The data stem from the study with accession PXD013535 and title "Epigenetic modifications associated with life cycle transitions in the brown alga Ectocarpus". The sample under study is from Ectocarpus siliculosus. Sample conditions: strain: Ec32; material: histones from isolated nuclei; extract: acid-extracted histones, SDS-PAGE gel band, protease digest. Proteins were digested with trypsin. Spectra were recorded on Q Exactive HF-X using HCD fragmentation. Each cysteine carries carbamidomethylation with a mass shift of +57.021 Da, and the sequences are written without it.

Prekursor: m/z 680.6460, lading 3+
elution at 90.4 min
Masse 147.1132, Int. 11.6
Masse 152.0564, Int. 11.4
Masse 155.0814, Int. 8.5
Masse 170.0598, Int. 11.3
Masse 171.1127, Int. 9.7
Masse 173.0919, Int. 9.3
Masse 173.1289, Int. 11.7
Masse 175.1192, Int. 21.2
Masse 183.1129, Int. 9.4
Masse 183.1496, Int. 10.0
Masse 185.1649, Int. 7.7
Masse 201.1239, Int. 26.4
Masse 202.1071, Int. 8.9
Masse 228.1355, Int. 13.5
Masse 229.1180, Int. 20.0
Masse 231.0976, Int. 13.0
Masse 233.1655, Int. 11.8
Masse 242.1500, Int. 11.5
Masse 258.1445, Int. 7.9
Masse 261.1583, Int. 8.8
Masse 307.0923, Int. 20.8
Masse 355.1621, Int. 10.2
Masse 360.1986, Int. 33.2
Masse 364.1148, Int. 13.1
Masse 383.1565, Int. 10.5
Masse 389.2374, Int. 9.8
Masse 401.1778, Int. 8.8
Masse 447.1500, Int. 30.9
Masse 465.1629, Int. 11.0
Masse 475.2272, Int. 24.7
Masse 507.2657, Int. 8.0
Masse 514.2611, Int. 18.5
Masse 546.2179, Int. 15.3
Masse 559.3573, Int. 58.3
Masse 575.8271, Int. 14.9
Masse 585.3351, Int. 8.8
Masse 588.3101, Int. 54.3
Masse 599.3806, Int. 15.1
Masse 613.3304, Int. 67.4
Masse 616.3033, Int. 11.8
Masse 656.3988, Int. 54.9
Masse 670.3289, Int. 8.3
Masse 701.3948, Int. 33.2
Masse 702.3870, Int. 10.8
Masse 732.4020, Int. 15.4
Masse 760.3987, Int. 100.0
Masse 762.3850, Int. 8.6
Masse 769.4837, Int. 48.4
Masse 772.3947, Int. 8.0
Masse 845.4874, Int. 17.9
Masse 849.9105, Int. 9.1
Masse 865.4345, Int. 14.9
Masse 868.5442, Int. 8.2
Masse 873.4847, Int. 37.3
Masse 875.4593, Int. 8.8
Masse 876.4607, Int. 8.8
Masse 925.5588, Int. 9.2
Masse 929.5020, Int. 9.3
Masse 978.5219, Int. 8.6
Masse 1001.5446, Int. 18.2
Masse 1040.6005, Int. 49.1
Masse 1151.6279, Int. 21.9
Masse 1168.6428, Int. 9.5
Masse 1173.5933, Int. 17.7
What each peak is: [(175.12, "y(1)"), (258.14, "int. GTV"), (307.09, "b(2)"), (360.20, "y(3)"), (364.11, "b(3)"), (447.15, "b(4)-H2O"), (465.16, "b(4)"), (475.23, "y(4)"), (546.22, "b(5)-H2O"), (588.31, "y(5)"), (701.39, "y(6)"), (929.50, "y(8)")]
Likeliest peptide: (fo)-YDGTVEVDGM(ox)DLILDGQR (confidence 90%)
Precursor mass error: +0.4 ppm
Share of listed intensity explained: 22%
Bonds covered: 9 of 17
Protein's organism: Ectocarpus siliculosus